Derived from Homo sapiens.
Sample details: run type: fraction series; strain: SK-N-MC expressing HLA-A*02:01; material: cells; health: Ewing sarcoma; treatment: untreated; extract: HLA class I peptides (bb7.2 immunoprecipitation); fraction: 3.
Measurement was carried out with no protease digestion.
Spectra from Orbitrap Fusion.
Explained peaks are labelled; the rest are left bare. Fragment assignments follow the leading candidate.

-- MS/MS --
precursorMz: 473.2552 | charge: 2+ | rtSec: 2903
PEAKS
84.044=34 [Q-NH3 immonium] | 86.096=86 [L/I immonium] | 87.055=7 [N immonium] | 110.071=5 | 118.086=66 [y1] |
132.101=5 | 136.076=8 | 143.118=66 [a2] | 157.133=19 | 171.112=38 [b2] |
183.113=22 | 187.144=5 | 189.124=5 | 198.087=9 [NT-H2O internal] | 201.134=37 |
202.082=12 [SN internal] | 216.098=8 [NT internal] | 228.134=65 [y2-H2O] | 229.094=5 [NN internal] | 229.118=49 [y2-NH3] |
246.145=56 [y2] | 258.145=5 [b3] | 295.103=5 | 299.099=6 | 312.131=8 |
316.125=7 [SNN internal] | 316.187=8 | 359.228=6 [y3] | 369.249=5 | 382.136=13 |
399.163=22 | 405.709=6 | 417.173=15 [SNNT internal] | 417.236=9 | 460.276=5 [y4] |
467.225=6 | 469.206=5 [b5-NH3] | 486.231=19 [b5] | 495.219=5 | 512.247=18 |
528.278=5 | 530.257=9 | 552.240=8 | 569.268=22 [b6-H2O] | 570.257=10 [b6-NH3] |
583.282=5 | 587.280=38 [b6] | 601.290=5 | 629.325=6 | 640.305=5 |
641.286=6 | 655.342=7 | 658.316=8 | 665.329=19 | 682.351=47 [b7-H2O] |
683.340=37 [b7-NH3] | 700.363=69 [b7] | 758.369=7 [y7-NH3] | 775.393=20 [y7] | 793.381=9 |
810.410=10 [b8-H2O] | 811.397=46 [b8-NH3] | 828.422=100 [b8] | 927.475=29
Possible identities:
- AVSNNTIQV (0.99)
Modifications: none
Calculated monoisotopic mass: 944.4927 Da
Precursor mass error: +3.3 ppm
Matched intensity: 74%
Measured neutral mass: 944.496 Da
Residues the ladder does not order: A1-V2